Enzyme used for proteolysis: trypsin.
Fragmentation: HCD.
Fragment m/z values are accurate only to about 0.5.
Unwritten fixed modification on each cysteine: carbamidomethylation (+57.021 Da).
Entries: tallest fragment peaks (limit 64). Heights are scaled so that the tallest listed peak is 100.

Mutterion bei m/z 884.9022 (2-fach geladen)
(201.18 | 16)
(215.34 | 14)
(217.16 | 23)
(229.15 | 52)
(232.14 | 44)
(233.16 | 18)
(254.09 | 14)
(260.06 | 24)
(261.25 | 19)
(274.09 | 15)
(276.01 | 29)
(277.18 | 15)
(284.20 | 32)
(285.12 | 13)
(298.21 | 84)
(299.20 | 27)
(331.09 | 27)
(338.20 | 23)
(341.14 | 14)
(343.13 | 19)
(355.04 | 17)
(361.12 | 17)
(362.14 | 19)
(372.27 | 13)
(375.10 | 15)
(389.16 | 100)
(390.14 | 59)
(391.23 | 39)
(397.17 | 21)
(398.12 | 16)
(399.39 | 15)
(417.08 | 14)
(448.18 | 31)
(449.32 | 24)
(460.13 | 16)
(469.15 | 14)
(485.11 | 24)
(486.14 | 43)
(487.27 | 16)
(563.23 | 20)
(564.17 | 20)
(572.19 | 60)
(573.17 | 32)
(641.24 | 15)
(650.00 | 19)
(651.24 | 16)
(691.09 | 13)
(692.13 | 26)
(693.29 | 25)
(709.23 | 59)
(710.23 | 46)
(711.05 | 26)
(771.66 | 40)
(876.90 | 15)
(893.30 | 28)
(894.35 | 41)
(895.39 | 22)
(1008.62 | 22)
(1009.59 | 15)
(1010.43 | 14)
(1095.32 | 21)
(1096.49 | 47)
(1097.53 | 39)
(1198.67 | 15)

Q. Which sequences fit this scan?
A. LDCVADSDALHSFYR (high)

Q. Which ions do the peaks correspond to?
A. y2+ at 338.20, y3+ at 485.11, y4+ at 572.19, y5+ at 709.23, y7+ at 893.30, y8+ at 1008.62, y9+ at 1095.32, y11++ at 641.24, b2+ at 229.15, b3+ at 389.16, a2+ at 201.18, a3+ at 361.12, a4+ at 460.13, y8+ M+1 at 1009.59

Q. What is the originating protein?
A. Uncharacterized N-acetyltransferase YesJ (yesJ, O31513), residues 142 to 156.

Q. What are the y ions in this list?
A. y2, y3, y4, y5, y7, y8, y9 and y11.

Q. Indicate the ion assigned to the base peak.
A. m/z 389.16 corresponds to b3+, i.e. the first 3 residues (LDC), charge 1+.